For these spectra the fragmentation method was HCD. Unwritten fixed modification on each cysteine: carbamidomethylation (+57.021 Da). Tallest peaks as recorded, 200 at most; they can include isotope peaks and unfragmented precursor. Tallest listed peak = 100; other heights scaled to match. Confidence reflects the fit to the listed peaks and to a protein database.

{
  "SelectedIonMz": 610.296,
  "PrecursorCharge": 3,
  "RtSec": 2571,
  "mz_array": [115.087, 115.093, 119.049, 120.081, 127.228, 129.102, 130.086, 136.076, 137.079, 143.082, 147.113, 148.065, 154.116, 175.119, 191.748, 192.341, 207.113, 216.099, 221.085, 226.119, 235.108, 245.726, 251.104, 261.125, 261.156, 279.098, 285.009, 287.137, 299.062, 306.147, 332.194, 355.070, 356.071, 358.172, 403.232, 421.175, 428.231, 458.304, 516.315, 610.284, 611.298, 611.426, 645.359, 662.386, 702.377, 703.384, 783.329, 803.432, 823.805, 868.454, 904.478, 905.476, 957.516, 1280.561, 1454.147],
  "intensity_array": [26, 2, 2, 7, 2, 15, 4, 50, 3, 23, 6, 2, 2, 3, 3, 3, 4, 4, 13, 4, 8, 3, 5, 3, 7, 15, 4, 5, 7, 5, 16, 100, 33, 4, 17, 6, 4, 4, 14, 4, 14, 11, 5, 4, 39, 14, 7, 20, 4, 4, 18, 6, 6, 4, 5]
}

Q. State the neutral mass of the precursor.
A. Multiplying (m/z − 1.00728) by 3 gives a neutral mass of 1827.866 Da.

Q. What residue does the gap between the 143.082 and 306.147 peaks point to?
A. The match is tyrosine (Y): gap 163.065, residue mass 163.063.

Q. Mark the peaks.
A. 147.11: y1 +K, 261.16: y2 +N, 332.19: y3 +A, 403.23: y4 +A, 516.32: y5 +L, 645.36: y6 +E, 702.38: y7 +G, 803.43: y8 +T, 904.48: y9 +T, 143.08: b2 +AA, 306.15: b3 +Y, 421.18: b4 +D, 783.33: b7 +FSQ, 129.10: y1-H2O, 130.09: y1-NH3, 957.52: y10-H2O, 115.09: a2, 207.11: int. AY-CO, 216.10: int. SQ, 235.11: int. AY, 251.10: int. YD-CO, 279.10: int. YD, 287.14: int. SQA, 358.17: int. SQAA, 120.08: immonium F, 136.08: immonium Y, 137.08: immonium Y isotope, 703.38: y7 isotope, 905.48: y9 isotope

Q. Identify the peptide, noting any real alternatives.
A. AAYDFSQAATTGELAANK 99%

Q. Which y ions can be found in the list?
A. y1, y2, y3, y4, y5, y6, y7, y8 and y9.

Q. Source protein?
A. Melanoma-associated antigen D1 (MAGED1, Q9Y5V3), residues 124 to 141.

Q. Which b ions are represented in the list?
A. b2, b3, b4 and b7.